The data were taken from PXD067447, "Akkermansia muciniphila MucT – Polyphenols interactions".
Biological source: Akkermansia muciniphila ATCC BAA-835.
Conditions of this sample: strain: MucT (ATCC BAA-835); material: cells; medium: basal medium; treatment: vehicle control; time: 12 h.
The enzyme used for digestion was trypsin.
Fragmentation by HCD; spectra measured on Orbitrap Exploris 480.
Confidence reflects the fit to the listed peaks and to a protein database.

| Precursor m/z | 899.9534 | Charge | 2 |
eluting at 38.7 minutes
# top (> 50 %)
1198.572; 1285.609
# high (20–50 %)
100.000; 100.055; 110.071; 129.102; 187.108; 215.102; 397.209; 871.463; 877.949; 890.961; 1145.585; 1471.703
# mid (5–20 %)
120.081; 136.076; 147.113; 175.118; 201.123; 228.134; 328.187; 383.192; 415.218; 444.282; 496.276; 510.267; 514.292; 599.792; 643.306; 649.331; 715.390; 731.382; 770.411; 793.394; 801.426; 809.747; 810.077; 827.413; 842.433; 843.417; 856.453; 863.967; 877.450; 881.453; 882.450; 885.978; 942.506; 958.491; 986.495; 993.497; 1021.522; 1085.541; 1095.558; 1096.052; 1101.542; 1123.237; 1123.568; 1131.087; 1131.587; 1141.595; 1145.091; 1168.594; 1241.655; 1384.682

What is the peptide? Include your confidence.
DVISVSPDDTFLTAYR - 0.90

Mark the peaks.
y1 at 175.118, y4 at 510.267, y6 at 770.411, y7 at 871.463, y8 at 986.495, y10 at 1198.572, y10++ at 599.792, y11 at 1285.609, y11++ at 643.306, y12 at 1384.682, y13 at 1471.703, y15++ at 842.433, b2 at 215.102, b3 at 328.187, b4 at 415.218, b5 at 514.292, b4-H2O at 397.209, b5-H2O at 496.276, a2 at 187.108, int. IS at 201.123, imm(F) at 120.081, imm(Y) at 136.076